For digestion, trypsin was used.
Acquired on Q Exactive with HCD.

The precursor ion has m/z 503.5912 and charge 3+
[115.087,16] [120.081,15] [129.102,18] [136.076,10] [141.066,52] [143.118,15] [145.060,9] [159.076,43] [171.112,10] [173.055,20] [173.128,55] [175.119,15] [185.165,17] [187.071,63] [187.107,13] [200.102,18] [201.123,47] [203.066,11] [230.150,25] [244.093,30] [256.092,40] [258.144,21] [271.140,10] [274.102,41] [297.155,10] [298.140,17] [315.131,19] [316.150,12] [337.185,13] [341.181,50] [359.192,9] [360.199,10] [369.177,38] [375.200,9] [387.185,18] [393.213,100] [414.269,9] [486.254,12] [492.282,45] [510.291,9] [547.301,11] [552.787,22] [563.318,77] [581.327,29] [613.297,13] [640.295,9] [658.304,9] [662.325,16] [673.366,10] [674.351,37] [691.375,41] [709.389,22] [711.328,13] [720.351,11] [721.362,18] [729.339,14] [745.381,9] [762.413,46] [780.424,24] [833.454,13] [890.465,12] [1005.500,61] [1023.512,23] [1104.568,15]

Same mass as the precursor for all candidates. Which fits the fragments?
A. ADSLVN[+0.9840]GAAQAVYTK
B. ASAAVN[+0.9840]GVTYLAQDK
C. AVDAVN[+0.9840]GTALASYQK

A, ADSLVN[+0.9840]GAAQAVYTK.

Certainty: 98%
Peak annotations: 510.291 -> y4; 581.327 -> y5; 709.389 -> y6; 780.424 -> y7; 1023.512 -> y10; 187.071 -> b2; 274.102 -> b3; 387.185 -> b4; 486.254 -> b5; 658.304 -> b7; 729.339 -> b8; 129.102 -> y1-H2O; 230.150 -> y2-H2O; 393.213 -> y3-H2O; 492.282 -> y4-H2O; 563.318 -> y5-H2O; 691.375 -> y6-H2O; 762.413 -> y7-H2O; 833.454 -> y8-H2O; 890.465 -> y9-H2O; 1005.500 -> y10-H2O; 1104.568 -> y11-H2O; 552.787 -> y11-H2O++; 256.092 -> b3-H2O; 369.177 -> b4-H2O; 640.295 -> b7-H2O; 711.328 -> b8-H2O; 159.076 -> a2; 359.192 -> a4; 143.118 -> int AV-CO; 145.060 -> int N[+0.9840]G-CO; 171.112 -> int AV; 173.055 -> int N[+0.9840]G; 173.128 -> int SL-CO; 200.102 -> int AQ; 201.123 -> int SL; 203.066 -> int DS; 244.093 -> int N[+0.9840]GA; 271.140 -> int AAQ; 298.140 -> int DSL-H2O; 315.131 -> int N[+0.9840]GAA; 316.150 -> int DSL; 136.076 -> immonium Y